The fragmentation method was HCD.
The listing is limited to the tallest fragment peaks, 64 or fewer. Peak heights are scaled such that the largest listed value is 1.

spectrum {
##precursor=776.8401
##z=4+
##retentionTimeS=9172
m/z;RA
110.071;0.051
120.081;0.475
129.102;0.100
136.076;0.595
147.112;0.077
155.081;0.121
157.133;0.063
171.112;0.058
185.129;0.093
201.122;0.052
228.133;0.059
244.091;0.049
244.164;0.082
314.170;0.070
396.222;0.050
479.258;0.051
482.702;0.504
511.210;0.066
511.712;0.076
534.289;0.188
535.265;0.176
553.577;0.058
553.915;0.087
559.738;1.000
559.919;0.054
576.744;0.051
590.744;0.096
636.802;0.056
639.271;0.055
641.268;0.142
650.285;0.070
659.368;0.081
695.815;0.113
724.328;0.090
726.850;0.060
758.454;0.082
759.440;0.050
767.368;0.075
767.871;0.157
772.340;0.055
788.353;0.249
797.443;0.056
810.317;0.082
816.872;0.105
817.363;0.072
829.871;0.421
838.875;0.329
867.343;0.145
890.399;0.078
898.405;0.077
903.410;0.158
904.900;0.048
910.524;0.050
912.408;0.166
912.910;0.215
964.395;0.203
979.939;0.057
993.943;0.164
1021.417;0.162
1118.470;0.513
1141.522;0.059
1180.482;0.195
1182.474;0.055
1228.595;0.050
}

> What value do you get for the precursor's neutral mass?
3103.331 Da, i.e. (m/z − 1.00728) × 4.

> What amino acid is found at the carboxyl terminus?
Arginine [R].

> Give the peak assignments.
{"535.27": "y4+", "650.29": "y5+", "810.32": "y6+", "867.34": "y7+", "964.40": "y8+", "482.70": "y8++", "1021.42": "y9+", "511.21": "y9++", "1118.47": "y10+", "559.74": "y10++", "641.27": "y11++", "1180.48": "b9+", "590.74": "b9++", "639.27": "b10++", "695.82": "b11++", "724.33": "b12++", "788.35": "b13++", "838.88": "b14++", "912.41": "b15++", "993.94": "b16++", "829.87": "b14-H2O++", "903.41": "b15-H2O++", "772.34": "p-H2O++++", "155.08": "int PG", "171.11": "int LG", "201.12": "int SL", "396.22": "int PLGQ", "110.07": "Imm-H", "120.08": "Imm-F", "136.08": "Imm-Y", "511.71": "y9++ isotope", "912.91": "b15++ isotope"}

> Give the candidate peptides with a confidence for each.
GC[Carbamidomethyl]LHDDRYYPLGQTFYPGPGC[Carbamidomethyl]DSLC[Carbamidomethyl]R
P(correct): 99%